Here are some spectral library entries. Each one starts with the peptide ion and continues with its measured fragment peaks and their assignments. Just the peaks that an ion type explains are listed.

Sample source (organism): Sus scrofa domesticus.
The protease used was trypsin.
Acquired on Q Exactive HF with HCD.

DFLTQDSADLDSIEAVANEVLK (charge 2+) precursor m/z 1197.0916
235.108 61 a2
260.197 36 y2
263.103 95 b2
343.162 27 internal NEV
345.143 23 internal TQD
359.266 17 y3
376.187 44 b3
456.249 15 internal NEVL
459.227 36 b4-H2O
477.236 41 b4
602.352 33 y5
673.391 100 y6
772.452 25 y7
843.493 41 y8
972.537 46 y9
1172.645 47 y11
1287.677 38 y12
Probability correct: 99%

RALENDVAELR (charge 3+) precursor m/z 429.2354
102.055 11 Imm-E
158.091 16 y1-NH3
175.119 39 y1
288.202 56 y2
313.236 13 a3
341.228 23 b3
417.246 27 y3
470.271 39 b4
488.282 100 y4
529.772 12 y9²⁺
584.310 22 b5
682.310 22 b6-NH3
699.339 97 b6
Probability correct: 99%